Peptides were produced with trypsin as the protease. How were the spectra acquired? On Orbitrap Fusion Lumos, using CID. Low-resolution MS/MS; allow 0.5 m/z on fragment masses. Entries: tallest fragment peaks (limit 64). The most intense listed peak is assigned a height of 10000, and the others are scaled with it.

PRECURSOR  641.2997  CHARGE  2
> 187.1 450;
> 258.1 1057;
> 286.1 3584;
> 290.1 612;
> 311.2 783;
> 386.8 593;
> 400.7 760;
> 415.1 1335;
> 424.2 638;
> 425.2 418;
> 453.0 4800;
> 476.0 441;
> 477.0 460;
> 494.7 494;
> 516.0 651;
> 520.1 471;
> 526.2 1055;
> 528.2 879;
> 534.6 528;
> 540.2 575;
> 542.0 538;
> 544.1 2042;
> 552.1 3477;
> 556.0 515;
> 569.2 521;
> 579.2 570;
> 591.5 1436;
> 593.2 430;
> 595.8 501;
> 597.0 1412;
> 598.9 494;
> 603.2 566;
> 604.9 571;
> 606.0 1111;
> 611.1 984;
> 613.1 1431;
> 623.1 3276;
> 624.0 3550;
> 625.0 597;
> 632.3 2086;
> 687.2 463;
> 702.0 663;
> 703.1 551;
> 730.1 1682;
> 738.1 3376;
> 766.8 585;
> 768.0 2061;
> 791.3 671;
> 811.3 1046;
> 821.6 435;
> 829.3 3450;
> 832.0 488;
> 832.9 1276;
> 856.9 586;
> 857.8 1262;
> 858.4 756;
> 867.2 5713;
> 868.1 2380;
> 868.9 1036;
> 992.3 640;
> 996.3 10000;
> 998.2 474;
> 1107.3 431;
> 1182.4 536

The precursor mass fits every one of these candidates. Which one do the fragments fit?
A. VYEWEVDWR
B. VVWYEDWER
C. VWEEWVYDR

Answer: C (VWEEWVYDR).

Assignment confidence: 99%
Peak annotations: y2 +DR = 290.1, y3 +Y = 453.0, y4 +V = 552.1, y5 +W = 738.1, y6 +E = 867.2, y7 +E = 996.3, y8 +W = 1182.4, y8(2+) = 591.5, b2 +VW = 286.1, b3 +E = 415.1, b4 +E = 544.1, b5 +W = 730.1, b6 +V = 829.3, b7 +Y = 992.3, b8 +D = 1107.3, b6-H2O = 811.3, a2 = 258.1, p-H2O(2+) = 632.3, y6 isotope = 868.1